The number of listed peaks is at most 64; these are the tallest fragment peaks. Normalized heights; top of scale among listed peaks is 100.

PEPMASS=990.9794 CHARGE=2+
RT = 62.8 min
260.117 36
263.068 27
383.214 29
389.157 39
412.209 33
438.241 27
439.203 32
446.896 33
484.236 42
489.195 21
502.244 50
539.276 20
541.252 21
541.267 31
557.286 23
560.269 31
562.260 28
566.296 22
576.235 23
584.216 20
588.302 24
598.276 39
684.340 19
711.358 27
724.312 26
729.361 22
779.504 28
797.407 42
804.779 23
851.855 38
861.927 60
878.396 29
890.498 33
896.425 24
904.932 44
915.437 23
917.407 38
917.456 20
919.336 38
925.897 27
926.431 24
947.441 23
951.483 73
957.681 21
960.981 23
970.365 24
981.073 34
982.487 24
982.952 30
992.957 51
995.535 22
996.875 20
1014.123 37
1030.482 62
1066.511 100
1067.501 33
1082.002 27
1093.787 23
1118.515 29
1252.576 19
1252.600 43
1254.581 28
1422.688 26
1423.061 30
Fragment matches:
566.296	y4
951.483	y8
1066.511	y9 +D
1252.600	y10 +W
1422.688	y12 +GL
904.932	y16++
389.157	b4
502.244	b5 +L
729.361	b8 +GGL
915.437	b9 +W
1030.482	b10 +D
896.425	y16-NH3++
484.236	b5-H2O
541.267	b6-H2O
598.276	b7-H2O
711.358	b8-H2O
982.487	p-NH3++
Peptide call: TASELGGLWDSGIQEVYR
How sure: 0.90
Next best: none in contention
Modified residues: none
Chemical formula: C87H133N23O30
Monoisotopic mass: 1979.9589 Da
Mass error: -7.4 ppm
Order not fixed by the main ion series: T1-A2, S3-E4, G7-L8, S11-Q14, E15-R18

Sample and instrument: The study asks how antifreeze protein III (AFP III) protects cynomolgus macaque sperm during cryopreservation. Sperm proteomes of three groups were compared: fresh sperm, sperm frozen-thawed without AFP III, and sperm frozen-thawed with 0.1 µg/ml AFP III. Conditions of this sample: organism: Macaca fascicularis; material: sperm. The peptides come from proteins digested with trypsin. These spectra were measured on timsTOF Pro.